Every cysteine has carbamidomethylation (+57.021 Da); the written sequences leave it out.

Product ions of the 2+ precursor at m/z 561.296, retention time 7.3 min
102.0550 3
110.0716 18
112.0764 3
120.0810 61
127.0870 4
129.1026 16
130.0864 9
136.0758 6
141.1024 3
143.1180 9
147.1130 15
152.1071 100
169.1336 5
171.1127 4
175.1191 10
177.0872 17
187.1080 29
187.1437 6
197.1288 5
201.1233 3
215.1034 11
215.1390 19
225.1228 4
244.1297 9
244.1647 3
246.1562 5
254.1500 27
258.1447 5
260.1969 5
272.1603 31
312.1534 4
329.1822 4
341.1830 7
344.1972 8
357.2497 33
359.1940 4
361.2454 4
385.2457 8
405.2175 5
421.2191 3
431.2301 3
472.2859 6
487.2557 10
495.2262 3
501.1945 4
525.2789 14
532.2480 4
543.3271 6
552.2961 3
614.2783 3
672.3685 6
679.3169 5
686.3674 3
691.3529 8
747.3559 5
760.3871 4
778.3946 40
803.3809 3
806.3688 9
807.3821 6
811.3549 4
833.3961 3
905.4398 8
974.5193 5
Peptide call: FK(+68.03)SNSETIK, high, 90%
Mods: crotonylation on K2 | Chemical formula: C50H80N12O17 | Theoretical neutral mass: 1120.5764 Da | Share of listed intensity explained: 26% | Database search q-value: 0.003 | Protein match: Large ribosomal subunit protein uL24 (rplX, P60625)
Explained peaks:
102.0550,imm E
120.0810,imm F
129.1026,y1-H2O
130.0864,y1-NH3
147.1130,y1
260.1969,y2
344.1972,b2
361.2454,y3
431.2301,b3
552.2961,precursor-H2O^2+
760.3871,y7-H2O
778.3946,y7
974.5193,y8

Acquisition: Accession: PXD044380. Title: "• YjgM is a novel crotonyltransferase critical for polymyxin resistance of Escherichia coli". Sample from Escherichia coli. Experimental condition: material: whole-cell protein; genotype: wild type; extract: crotonyl-lysine peptide enrichment. The protease here was trypsin. Precursors were fragmented using HCD; instrument: Q Exactive.